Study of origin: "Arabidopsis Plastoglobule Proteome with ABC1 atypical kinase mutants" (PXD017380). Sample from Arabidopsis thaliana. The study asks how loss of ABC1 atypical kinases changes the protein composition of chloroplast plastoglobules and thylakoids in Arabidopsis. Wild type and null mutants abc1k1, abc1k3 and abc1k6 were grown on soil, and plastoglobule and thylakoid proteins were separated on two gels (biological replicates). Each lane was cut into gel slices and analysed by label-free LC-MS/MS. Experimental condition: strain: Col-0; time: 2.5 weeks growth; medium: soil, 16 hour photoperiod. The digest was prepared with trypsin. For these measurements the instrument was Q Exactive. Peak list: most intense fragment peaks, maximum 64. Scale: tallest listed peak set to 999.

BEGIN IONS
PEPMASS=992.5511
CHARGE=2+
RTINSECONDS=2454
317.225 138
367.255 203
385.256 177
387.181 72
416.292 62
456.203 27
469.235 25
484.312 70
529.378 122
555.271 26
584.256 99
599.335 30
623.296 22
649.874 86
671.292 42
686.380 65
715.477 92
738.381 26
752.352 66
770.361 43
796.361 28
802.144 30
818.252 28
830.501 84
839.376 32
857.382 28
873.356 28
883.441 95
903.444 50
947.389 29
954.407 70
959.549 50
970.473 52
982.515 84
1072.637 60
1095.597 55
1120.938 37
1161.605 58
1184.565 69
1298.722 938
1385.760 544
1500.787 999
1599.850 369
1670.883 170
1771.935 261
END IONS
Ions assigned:
ion	m/z
y14	1500.787
y12	1298.722
y13	1385.760
y15	1599.850
y17	1771.935
y16	1670.883
y3	317.225
y5	529.378
internal PELED	584.256
y7	715.477
y12^2	649.874
y8	830.501
b5	484.312
b7	686.380
y4	416.292
y10	1072.637
y9	959.549
internal PELEDS	671.292
b6	599.335
internal PELE	469.235
Possible sequences:
  VITAVDSPELEDSVLVIGK	confident, 99%
Mass error: +5.1 ppm; Explained intensity: 75%; Backbone bonds with an ion: 13 of 18; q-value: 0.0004; Termini: one end was not made by the enzyme; Residues the ladder does not order: V1-I2, P8-E9, S13-V14, I17-K19